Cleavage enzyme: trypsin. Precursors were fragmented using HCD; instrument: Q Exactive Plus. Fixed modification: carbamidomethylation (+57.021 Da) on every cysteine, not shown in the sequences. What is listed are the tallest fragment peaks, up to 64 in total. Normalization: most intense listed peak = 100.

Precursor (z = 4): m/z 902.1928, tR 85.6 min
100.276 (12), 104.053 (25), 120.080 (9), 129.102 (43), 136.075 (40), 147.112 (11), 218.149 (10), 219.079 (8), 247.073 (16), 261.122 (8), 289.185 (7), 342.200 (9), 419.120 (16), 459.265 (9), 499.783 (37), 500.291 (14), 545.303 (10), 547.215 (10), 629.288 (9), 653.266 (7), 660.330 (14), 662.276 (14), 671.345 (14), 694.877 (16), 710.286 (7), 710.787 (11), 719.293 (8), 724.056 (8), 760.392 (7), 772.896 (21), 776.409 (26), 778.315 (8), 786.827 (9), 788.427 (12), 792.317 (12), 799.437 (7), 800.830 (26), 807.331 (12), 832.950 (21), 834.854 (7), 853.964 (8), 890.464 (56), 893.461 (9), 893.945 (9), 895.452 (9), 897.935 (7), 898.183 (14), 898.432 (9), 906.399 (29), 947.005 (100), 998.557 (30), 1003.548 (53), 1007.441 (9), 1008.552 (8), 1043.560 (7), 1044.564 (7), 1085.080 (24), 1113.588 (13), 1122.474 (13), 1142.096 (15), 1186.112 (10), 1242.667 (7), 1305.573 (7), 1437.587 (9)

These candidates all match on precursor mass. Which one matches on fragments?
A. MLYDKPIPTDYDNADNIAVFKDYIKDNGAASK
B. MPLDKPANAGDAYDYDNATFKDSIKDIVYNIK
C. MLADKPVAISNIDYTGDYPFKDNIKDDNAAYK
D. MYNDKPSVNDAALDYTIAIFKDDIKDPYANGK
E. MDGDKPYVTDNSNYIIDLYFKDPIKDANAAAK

E

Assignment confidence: secure, 99%
Fragment ions: 104.053: imm. M, 120.080: imm. F, 129.102: y(1)-H2O, 136.075: imm. Y, 147.112: y(1), 218.149: y(2), 219.079: a(2), 247.073: b(2), 261.122: int. PY, 289.185: y(3), 342.200: int. IID, 419.120: b(4), 499.783: y(10) 2+, 545.303: y(6), 547.215: b(5), 653.266: b(12)-H2O 2+, 660.330: y(7), 662.276: b(12) 2+, 694.877: y(13) 2+, 710.286: b(13)-H2O 2+, 710.787: b(13)-NH3 2+, 719.293: b(13) 2+, 776.409: y(14) 2+, 788.427: y(8), 792.317: b(14)-NH3 2+, 800.830: b(14) 2+, 807.331: b(7), 832.950: y(15) 2+, 890.464: y(16) 2+, 897.935: p-NH3 4+, 898.183: p-NH3 4+ isotope, 898.432: p-NH3 4+ 2nd isotope, 906.399: b(8), 947.005: y(17) 2+, 998.557: y(10), 1003.548: y(18) 2+, 1007.441: b(9), 1085.080: y(19) 2+, 1113.588: y(11), 1122.474: b(10), 1142.096: y(20) 2+, 1437.587: b(13)